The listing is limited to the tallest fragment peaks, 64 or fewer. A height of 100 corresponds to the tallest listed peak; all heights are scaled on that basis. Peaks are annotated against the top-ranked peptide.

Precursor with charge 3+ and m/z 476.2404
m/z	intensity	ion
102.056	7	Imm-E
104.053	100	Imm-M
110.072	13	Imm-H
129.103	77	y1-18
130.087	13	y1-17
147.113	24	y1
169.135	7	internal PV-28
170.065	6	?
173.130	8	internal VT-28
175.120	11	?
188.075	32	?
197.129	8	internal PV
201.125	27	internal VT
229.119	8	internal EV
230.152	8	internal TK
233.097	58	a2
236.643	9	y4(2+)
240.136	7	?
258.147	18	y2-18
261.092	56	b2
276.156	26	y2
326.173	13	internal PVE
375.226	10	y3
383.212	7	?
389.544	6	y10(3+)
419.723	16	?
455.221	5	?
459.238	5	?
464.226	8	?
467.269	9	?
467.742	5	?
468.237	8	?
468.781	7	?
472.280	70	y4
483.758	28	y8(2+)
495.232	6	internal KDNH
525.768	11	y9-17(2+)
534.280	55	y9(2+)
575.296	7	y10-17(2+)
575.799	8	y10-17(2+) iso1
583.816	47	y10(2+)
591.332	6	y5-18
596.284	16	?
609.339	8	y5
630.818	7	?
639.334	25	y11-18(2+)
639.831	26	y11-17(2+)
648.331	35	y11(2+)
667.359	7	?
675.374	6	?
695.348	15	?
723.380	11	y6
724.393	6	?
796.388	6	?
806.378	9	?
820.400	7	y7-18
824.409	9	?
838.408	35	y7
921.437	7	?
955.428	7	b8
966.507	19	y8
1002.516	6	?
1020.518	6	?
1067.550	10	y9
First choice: MEVTKDNHPVEK (prob. 99%)
Molecular formula: C60H99N17O21S
Error: +5.0 ppm
Source protein: NADH-quinone oxidoreductase subunit B (nuoB, A0A1M6KVK7)
Location: 1-12
Measured neutral mass: 1425.699 Da
Order not shown by the fragments: none

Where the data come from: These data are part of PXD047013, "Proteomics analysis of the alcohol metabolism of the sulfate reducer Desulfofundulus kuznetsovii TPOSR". Source species: Desulfofundulus sp. TPOSR. Experimental condition: strain: TPOSR (DSM 110707); genome: GCF_011393055.1; material: cells; time: mid-exponential phase. Proteins were cut into peptides with trypsin. MS instrument: Orbitrap Exploris 480 | fragmentation: HCD.